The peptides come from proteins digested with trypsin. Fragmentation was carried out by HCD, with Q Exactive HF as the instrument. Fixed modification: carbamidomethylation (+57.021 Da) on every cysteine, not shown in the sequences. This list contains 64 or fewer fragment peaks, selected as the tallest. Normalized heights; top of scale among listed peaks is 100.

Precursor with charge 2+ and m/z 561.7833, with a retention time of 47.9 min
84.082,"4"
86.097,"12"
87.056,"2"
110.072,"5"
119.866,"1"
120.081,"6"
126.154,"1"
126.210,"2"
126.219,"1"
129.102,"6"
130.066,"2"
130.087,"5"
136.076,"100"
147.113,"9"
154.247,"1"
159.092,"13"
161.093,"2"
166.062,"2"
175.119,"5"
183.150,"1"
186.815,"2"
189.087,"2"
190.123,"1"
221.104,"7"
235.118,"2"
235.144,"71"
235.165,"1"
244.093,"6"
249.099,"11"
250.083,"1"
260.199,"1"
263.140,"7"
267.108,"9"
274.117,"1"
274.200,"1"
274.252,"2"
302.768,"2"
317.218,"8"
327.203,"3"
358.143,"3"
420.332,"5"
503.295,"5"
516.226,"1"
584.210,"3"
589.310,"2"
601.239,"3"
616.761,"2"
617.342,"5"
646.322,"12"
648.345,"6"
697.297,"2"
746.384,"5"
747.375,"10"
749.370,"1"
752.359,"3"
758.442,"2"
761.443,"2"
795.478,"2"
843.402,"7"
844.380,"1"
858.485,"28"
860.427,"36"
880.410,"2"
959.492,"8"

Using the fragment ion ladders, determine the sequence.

For precursor m/z 561.7833 and charge 2+: neutral mass 1121.552 Da.

Starting from water plus a proton (19.018), the y series reads from the C-terminus:
y1 147.113: +128.095 = K
y2 260.199: +113.086 = L/I
y3 317.218: +57.019 = G
y4 503.295: +186.077 = W
y5 617.342: +114.047 = N
y6 746.384: +129.042 = E
y7 860.427: +114.043 = N
y8 959.492: +99.065 = V
Last y ion to MH+: 163.07 = Y

Assigned peptide YVNENWGIK, theoretical mass 1121.551 Da. The ladders do not distinguish L from I.

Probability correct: 0.99
Peak annotations: immonium K-NH3 at 84.08, immonium L/I at 86.10, immonium N at 87.06, y1-H2O at 129.10, y1-NH3 at 130.09, immonium Y at 136.08, y1 at 147.11, immonium W at 159.09, a2 at 235.14, internal NE at 244.09, y2 at 260.20, b2 at 263.14, y3 at 317.22, y4 at 503.30, y5 at 617.34, y6 at 746.38, y7-NH3 at 843.40, y7 at 860.43, y8 at 959.49